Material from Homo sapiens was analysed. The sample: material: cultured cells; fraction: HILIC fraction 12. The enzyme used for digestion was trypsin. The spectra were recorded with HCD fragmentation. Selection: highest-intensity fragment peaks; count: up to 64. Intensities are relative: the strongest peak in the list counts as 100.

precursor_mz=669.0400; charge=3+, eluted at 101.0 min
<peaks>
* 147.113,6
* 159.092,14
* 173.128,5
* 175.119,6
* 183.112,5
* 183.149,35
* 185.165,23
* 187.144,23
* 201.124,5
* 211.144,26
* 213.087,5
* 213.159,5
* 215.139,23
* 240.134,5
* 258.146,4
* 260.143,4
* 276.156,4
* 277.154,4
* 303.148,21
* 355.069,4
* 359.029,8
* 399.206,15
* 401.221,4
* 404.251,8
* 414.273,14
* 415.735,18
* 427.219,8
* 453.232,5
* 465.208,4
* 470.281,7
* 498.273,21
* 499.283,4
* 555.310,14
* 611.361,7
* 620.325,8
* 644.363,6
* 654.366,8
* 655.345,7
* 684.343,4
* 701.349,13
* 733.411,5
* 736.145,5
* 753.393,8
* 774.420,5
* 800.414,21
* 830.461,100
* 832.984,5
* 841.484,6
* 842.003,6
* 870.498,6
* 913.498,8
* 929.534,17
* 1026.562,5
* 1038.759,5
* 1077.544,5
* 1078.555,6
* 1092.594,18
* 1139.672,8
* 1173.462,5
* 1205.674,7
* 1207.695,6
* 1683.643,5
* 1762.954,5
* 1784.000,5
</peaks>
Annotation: {"y1": 147.113, "y2-H2O": 258.146, "y4 2+": 260.143, "y2": 276.156, "b2": 303.148, "internal-PLMG": 399.206, "internal-LMGV": 401.221, "y3": 404.251, "y7 2+": 415.735, "internal-PLTD": 427.219, "internal-KPLM": 470.281, "internal-PLMGV": 498.273, "internal-PLTDK": 555.310, "internal-PLMGVI": 611.361, "y5": 620.325, "y11-NH3 2+": 644.363, "b6": 701.349, "y6": 733.411, "b7": 800.414, "y7": 830.461, "b8": 913.498, "y8": 929.534, "y9": 1092.594, "y10": 1205.674}
Interpretation: [+43.0058]-MKPLMGVIYVPLTDKEK - 90%
Elemental formula: C91H153N21O25S2 | Explained intensity: 50% | Bonds covered: 12 of 16 | Protein: Protein-L-isoaspartate(D-aspartate) O-methyltransferase (PCMT1, P22061) | Location: 205-221 | Precursor neutral mass: 2004.098 Da | Stretches of unproven order: M1-K2, P3-G6